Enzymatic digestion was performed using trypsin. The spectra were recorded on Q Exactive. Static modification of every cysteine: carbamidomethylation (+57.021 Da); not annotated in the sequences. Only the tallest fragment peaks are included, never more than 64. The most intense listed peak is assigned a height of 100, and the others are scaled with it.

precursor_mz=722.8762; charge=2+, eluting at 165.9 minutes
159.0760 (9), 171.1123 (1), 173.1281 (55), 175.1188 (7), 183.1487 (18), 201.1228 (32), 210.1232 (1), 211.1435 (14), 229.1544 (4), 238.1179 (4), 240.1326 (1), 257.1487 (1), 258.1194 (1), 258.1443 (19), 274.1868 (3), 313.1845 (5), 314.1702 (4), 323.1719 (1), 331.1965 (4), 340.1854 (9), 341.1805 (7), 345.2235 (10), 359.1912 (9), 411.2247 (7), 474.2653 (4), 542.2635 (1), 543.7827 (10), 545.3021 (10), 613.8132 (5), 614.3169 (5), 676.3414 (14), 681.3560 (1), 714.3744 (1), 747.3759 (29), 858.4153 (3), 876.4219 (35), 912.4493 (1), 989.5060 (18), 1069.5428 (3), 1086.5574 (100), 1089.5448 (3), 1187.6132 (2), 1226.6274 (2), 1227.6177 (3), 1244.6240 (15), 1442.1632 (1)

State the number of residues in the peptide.
14 residues long.

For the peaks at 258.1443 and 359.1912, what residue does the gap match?
gap=101.0469; residue=threonine (T); residue mass=101.0477

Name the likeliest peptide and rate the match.
#1 SLGTPLEAMAEAVR (99%)

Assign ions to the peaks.
* 1086.5574 = y10
* 173.1281 = a2
* 876.4219 = y8
* 201.1228 = b2
* 747.3759 = y7
* 258.1443 = b3
* 989.5060 = y9
* 183.1487 = int. PL-CO
* 1244.6240 = y12
* 676.3414 = y6
* 211.1435 = int. PL
* 545.3021 = y5
* 345.2235 = y3
* 543.7827 = y10^2+
* 159.0760 = int. GT
* 340.1854 = int. PLE
* 359.1912 = b4
* 175.1188 = y1
* 341.1805 = b4-H2O
* 411.2247 = int. PLEA
* 614.3169 = y12-H2O^2+ isotope
* 613.8132 = y12-H2O^2+
* 314.1702 = int. LEA
* 331.1965 = a4
* 474.2653 = y4
* 858.4153 = y8-H2O
* 274.1868 = y2
* 1187.6132 = y11
* 1226.6274 = y12-H2O
* 171.1123 = int. LG
* 240.1326 = b3-H2O
* 542.2635 = int. PLEAM

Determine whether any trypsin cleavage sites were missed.
No.

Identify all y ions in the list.
y1, y2, y3, y4, y5, y6, y7, y8, y9, y10, y11 and y12.